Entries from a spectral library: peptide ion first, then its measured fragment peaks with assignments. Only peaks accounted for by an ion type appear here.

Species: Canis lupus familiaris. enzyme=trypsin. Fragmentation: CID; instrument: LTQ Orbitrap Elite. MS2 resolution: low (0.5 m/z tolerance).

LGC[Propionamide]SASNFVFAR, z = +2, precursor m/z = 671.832
246.1 12 y2
345.1 17 b3
393.3 56 y3
394.3 15 y3+i
485.4 15 b5-H2O
492.4 50 y4
503.4 15 b5
586.7 38 y10^2
615.5 29 y11^2
662.6 84 prec-H2O^2
753.4 24 y6
840.4 100 y7
841.4 45 y7+i
911.6 38 y8
912.5 26 y8+i
933.5 11 b9-NH3
950.5 21 b9
951.4 10 b9+i
998.5 67 y9
999.5 21 y9+i
Estimated confidence: 0.90

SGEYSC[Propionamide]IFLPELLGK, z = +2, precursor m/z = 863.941
430.2 5 y4
524.2 6 b5
638.4 7 y6-H2O
656.3 100 y6
657.5 23 y6+i
769.4 50 y7
770.5 14 y7+i
793.3 12 b7-H2O
811.5 10 y14-H2O^2 or b7
916.5 67 y8
917.4 19 y8+i
940.4 14 b8-H2O
958.4 22 b8
959.4 7 b8+i
1029.6 37 y9
1030.7 13 y9+i
1043.5 8 a9
1053.4 11 b9-H2O
1054.5 8 b9-H2O+i
1071.5 42 b9
1072.5 20 b9+i
1203.5 22 y10
1290.7 21 y11
1291.7 5 y11+i
1410.5 7 b12
1523.8 13 b13
1524.7 12 b13+i
Estimated confidence: 0.90